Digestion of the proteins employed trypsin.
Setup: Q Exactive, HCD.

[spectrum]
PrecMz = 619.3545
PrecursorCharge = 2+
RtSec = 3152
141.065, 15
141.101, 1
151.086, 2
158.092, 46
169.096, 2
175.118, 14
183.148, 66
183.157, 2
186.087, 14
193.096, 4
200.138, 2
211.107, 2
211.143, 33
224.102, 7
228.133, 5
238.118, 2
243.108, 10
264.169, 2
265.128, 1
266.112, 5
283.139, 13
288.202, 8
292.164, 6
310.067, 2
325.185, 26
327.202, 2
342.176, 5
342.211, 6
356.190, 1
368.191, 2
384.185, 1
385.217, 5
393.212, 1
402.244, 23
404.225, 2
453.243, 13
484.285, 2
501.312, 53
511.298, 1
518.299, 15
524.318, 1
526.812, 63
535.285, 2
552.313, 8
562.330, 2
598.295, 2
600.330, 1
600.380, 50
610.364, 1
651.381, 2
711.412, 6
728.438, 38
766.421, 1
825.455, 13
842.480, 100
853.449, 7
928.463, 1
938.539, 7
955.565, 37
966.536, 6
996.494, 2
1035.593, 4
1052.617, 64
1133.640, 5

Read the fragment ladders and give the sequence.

The precursor appears at m/z 619.3545 with charge 2+; its neutral mass is 1236.694 Da.

Start at 19.018 (water plus a proton) and follow the y series from the C-terminus:
y1 175.118: +156.100 = R
y2 288.202: +113.084 = L/I
y3 402.244: +114.042 = N
y4 501.312: +99.068 = V
y5 600.380: +99.068 = V
y6 728.438: +128.058 = Q
y7 842.480: +114.042 = N
y8 955.565: +113.085 = L/I
y9 1052.617: +97.052 = P
Gap from the last y ion to MH+: 185.08 = possibly A + N, or G + Q (order not shown)

b-ion ladder, read starting at the N-terminus, from a single proton (1.007):
b2 186.087: +185.080 = possibly A + N, or G + Q (order not shown)
b3 283.139: +97.052 = P

That gives <185.080>PLNQVVNLR; these steps do not settle the rest. Leu and Ile weigh the same, so both are written L.

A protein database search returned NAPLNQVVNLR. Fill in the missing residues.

NA weighs 185.080, for the gap of 185.080.
Its calculated mass is 1236.694 Da, and the precursor gives 1236.694.

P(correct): 99%
Fragment ions: [(141.101, "AP-28 internal"), (158.092, "a2"), (169.096, "AP internal"), (175.118, "y1"), (183.148, "PL-28 internal"), (186.087, "b2"), (200.138, "LN-28 internal"), (211.143, "PL internal"), (228.133, "LN internal"), (243.108, "NQ internal"), (265.128, "b3-18"), (266.112, "b3-17"), (283.139, "b3"), (288.202, "y2"), (325.185, "PLN internal"), (327.202, "QVV internal"), (342.176, "NQV internal"), (356.190, "LNQ internal"), (385.217, "y3-17"), (402.244, "y3"), (453.243, "PLNQ internal"), (484.285, "y4-17"), (501.312, "y4"), (518.299, "y9-17^2+"), (526.812, "y9^2+"), (552.313, "PLNQV internal"), (562.330, "y10^2+"), (600.380, "y5"), (651.381, "PLNQVV internal"), (711.412, "y6-17"), (728.438, "y6"), (825.455, "y7-17"), (842.480, "y7"), (938.539, "y8-17"), (955.565, "y8"), (1035.593, "y9-17"), (1052.617, "y9")]